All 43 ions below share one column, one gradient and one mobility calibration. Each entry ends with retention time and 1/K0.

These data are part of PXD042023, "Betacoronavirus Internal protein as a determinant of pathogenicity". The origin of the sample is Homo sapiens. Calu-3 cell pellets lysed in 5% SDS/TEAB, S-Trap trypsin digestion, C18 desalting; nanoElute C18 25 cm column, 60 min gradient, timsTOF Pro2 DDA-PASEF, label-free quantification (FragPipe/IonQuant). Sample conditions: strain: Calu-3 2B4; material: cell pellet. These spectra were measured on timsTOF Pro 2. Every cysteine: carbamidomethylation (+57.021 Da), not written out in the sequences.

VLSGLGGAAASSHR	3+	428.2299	16.5	0.802
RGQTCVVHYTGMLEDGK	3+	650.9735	23.4	0.896
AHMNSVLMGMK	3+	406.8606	23.6	0.743
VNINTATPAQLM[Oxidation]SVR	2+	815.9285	32.5	1.052
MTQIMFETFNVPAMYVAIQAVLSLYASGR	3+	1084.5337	58.8	1.109
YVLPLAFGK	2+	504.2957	42.8	0.845
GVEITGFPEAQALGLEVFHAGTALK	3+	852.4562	51.8	1.107
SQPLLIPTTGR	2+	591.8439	32.0	0.909
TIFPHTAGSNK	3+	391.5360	13.9	0.768
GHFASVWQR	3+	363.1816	20.1	0.708
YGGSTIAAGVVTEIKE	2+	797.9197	37.9	1.058
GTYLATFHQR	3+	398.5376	19.7	0.748
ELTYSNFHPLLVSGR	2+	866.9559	38.7	1.133
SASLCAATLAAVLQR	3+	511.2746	44.6	0.818
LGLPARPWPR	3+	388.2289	30.7	0.758
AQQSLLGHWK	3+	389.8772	23.1	0.724
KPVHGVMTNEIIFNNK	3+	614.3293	25.5	0.855
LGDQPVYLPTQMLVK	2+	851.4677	45.4	1.099
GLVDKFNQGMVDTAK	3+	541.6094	31.7	0.831
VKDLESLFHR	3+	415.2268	28.6	0.738
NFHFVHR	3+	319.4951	11.2	0.672
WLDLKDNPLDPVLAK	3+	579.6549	46.1	0.931
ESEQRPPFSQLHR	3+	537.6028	17.8	0.773
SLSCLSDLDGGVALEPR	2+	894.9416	42.6	1.227
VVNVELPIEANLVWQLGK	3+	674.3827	53.3	0.950
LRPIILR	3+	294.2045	23.0	0.700
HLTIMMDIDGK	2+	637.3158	34.4	0.959
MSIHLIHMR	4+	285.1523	24.4	0.682
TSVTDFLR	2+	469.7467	36.7	0.839
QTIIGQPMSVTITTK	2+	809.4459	38.1	1.075
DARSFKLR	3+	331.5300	19.5	0.725
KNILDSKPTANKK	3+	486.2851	7.8	0.756
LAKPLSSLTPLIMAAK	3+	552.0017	42.9	0.902
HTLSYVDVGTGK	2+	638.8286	21.4	0.945
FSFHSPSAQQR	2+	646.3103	18.5	0.944
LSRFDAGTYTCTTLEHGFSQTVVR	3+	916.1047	41.5	1.183
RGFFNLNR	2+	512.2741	24.8	0.849
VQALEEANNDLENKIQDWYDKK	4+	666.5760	40.4	0.902
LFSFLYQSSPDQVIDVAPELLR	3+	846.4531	55.3	1.061
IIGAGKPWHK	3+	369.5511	12.4	0.713
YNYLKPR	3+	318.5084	13.6	0.703
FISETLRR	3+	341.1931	18.0	0.721
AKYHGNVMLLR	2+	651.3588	17.3	0.947